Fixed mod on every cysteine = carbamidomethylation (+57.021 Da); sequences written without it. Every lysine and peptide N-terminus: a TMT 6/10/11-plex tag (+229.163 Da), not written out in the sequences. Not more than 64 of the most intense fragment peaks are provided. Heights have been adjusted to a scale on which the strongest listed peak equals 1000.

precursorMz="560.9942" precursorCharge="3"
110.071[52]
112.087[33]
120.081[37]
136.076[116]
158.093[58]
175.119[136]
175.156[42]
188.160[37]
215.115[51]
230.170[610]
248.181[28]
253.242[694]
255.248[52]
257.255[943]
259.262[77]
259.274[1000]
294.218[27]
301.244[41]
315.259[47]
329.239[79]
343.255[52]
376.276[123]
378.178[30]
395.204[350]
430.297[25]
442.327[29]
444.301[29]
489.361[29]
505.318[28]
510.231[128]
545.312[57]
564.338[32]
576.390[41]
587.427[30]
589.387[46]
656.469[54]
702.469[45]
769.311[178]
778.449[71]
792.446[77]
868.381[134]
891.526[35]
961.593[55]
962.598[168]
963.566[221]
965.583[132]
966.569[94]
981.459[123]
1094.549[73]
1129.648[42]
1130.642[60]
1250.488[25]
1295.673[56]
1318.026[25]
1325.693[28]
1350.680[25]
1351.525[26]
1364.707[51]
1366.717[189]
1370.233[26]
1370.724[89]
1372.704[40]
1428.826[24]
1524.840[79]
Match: KLLVGSDDYGR (very high)
Modifications: only the fixed ones
Mass error: -0.3 ppm
Intensity explained: 28%
Bond coverage: 7 of 10
Protein's organism: Mytilus galloprovincialis
Order taken from the database: G5-D7, Y9-G10
Labelled peaks: 112.087 = imm R-NH3, 136.076 = imm Y, 158.093 = y1-NH3, 175.119 = y1, 215.115 = y2-NH3, 230.170 = whole tag, 294.218 = b1²⁺, 378.178 = y3-NH3, 395.204 = y3, 510.231 = y4, 587.427 = b1, 769.311 = y7, 868.381 = y8, 981.459 = y9, 1094.549 = y10

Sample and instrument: The sample under study is from Mytilus galloprovincialis. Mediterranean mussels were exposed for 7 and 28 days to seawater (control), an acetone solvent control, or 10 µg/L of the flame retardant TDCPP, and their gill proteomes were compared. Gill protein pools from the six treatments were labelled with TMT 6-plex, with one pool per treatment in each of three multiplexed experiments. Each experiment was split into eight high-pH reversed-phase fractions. For digestion, trypsin was used. Instrument | LTQ Orbitrap Elite.